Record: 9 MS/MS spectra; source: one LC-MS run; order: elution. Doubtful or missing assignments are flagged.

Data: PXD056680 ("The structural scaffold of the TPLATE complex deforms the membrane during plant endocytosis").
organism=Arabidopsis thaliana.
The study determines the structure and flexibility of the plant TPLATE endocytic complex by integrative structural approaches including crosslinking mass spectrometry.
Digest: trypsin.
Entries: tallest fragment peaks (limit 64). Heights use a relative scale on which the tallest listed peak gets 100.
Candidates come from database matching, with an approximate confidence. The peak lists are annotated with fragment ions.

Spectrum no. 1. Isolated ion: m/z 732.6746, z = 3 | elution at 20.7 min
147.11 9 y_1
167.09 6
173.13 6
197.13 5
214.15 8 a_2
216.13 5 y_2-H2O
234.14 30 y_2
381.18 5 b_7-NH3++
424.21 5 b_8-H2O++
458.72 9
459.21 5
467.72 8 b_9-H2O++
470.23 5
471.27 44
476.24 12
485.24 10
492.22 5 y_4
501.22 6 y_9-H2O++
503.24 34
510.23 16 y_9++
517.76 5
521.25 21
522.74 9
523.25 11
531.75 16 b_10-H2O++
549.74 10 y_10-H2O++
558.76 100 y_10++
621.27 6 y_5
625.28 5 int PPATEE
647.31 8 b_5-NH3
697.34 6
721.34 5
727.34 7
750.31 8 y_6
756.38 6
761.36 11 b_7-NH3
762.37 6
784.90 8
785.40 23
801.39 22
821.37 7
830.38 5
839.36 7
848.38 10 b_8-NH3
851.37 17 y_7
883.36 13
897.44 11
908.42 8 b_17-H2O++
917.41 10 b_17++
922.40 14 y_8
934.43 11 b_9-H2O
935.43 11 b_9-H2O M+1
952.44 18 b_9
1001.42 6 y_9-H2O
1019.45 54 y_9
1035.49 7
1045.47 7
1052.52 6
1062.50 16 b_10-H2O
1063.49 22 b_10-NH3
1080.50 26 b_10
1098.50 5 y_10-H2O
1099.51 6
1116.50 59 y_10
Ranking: {"QLLDH[+57.0215]GGSSQPPATEEEESK": "55%", "[+57.0215]-QLLDHGGSSQPPATEEEESK": "10%", "QLLD[+57.0215]HGGSSQPPATEEEESK": "5%", "other": "30%"}

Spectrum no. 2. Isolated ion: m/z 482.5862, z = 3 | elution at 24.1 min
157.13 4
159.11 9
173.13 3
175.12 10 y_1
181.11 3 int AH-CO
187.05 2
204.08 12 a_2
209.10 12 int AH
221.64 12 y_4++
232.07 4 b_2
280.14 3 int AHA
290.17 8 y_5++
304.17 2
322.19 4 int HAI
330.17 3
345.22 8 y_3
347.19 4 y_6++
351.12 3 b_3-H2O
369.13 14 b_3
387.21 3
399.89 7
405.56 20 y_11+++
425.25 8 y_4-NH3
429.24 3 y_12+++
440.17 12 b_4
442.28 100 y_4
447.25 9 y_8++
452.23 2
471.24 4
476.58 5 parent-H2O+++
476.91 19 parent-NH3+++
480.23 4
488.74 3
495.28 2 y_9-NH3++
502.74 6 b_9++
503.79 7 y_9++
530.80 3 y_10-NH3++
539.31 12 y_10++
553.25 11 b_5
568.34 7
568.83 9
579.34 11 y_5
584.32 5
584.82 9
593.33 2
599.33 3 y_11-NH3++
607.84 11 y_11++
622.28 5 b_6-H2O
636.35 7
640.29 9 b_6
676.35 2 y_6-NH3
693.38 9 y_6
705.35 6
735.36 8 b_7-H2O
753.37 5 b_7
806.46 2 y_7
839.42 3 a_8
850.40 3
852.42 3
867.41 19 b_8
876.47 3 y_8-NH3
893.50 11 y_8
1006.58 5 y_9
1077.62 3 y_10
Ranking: {"C[+57.0215]AHAISLNHPGIR": "99%"}
Elemental formula: C61H100N22O17S | Cleavages seen: 11 of 12 | Specificity: one end was not made by the enzyme

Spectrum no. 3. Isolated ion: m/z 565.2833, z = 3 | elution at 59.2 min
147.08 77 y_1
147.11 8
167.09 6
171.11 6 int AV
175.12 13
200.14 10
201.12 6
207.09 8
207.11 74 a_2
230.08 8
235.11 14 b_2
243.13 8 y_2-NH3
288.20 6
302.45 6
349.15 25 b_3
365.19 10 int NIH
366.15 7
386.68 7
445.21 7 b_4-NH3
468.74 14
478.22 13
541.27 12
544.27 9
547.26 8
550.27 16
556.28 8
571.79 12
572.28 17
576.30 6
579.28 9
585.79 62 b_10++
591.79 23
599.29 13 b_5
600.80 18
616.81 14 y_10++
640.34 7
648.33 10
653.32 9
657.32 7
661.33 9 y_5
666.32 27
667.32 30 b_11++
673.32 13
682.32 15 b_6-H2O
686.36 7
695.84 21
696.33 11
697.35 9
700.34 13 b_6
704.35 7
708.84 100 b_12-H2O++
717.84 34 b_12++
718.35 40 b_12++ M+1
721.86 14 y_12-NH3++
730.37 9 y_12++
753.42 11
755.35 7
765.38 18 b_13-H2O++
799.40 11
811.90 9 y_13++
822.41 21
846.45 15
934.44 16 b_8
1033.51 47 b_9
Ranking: {"AYNIHTYAVHYTLQ": "99%"}
Elemental formula: C79H112N20O22 | Cleavages seen: 12 of 13 | Specificity: one end was not made by the enzyme

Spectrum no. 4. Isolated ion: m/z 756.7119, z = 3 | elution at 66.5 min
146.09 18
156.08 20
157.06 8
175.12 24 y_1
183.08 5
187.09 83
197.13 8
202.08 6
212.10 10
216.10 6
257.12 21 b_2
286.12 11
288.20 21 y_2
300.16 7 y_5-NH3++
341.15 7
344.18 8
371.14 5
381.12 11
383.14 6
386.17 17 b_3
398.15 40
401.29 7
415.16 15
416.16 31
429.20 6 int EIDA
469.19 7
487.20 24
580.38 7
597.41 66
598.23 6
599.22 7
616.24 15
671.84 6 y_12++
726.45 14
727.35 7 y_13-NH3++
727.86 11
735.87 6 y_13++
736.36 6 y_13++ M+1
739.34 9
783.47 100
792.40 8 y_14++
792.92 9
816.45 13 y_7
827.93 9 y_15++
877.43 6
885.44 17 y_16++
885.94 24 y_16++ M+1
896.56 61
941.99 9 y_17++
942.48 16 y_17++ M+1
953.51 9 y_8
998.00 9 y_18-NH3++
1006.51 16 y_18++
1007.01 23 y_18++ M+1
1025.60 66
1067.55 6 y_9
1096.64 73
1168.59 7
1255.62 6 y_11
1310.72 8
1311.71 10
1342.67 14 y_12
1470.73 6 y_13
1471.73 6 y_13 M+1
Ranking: {"[+57.0215]-AQEIDALQSSTNHSLQAELR": "60%", "other": "40%"}

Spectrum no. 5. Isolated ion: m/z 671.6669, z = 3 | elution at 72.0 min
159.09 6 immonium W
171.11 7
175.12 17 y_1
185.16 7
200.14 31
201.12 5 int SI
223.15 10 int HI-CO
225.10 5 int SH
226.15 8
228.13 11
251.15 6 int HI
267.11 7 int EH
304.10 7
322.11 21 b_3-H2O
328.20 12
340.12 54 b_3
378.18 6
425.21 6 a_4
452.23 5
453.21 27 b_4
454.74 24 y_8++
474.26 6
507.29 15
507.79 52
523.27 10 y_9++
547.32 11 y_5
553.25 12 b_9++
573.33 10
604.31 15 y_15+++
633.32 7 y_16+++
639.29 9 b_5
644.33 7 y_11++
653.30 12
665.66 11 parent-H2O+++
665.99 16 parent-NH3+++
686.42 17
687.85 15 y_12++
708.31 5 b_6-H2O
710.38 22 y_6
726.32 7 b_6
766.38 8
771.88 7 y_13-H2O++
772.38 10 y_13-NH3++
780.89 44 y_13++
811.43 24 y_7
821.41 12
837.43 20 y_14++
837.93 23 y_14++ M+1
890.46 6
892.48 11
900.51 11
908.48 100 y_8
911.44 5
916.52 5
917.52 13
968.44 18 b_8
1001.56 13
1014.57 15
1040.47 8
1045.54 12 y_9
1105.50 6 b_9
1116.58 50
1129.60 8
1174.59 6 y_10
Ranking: {"DSHIWSIEHPTYSALTR": "99%"}
Elemental formula: C90H133N25O28 | Cleavages seen: 13 of 16

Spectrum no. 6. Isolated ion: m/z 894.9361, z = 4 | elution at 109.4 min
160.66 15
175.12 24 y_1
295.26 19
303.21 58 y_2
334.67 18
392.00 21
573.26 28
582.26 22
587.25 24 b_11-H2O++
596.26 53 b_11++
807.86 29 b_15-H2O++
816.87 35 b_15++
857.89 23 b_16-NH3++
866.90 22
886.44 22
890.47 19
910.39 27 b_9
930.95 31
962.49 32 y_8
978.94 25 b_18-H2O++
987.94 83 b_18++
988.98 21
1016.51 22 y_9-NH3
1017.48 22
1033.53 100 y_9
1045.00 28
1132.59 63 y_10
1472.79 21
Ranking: {"EAAGISHEDSH[+57.0215]IVNDVENISGNVVASNETLDKR": "20%", "EAAGISH[+57.0215]EDSHIVNDVENISGNVVASNETLDKR": "10%", "other": "70%"}

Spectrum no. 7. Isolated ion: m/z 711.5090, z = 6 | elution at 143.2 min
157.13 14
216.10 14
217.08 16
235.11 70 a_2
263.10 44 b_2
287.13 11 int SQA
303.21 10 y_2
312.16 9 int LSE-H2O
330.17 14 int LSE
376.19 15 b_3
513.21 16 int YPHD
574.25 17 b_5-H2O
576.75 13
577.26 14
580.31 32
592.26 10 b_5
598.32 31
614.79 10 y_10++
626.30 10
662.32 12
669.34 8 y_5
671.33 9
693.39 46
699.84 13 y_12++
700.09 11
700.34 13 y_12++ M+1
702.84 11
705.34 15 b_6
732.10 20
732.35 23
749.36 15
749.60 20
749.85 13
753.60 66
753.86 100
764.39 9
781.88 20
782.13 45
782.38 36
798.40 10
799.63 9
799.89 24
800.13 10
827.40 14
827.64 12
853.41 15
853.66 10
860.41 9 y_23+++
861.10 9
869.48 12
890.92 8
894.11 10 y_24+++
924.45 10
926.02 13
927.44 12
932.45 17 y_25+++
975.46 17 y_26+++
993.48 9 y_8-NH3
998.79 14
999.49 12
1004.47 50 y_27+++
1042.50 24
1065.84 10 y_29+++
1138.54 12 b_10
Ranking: {"DFLSEIFSQAISEDTSTVRPYPHDGAAVSMNVQNHDRK picked at isotope +2": "55%", "DFLSEIFSQAISEDTSTVRPYPHDGAAVSMN[+0.9840]VQNHDRK picked at isotope +1": "20%", "DFLSEIFSQ[+0.9840]AISEDTSTVRPYPHDGAAVSMNVQNHDRK picked at isotope +1": "5%", "other": "20%"}

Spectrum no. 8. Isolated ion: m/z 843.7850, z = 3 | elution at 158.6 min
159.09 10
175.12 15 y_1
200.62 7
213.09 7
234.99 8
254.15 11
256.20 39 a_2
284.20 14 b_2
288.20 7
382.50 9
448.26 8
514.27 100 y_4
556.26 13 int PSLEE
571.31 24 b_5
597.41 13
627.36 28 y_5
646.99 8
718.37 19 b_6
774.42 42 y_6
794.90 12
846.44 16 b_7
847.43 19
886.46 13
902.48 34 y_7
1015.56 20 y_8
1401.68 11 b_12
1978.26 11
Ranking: {"[+57.0215]-LLSAEFQPSLEELIQFLPQNR": "70%", "other": "30%"}

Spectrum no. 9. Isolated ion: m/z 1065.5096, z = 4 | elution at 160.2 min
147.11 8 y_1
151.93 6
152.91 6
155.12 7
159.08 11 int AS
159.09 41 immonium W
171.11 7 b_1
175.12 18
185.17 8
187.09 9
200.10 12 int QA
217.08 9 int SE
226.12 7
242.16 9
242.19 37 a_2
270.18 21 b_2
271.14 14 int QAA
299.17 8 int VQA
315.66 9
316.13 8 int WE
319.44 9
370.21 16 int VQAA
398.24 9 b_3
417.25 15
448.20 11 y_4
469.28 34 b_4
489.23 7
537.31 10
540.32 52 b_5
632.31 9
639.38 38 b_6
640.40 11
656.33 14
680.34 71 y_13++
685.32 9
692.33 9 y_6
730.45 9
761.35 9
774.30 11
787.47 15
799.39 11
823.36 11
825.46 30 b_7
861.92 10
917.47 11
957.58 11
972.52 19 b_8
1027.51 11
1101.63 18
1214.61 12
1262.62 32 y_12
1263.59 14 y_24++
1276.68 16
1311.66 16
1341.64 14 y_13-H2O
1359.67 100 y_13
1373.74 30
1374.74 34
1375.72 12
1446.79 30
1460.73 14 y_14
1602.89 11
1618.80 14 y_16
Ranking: {"[+57.0215]-LVQAAVWFLGENANYAASEYAWESATPPGTALMMLDADK": "40%", "other": "60%"}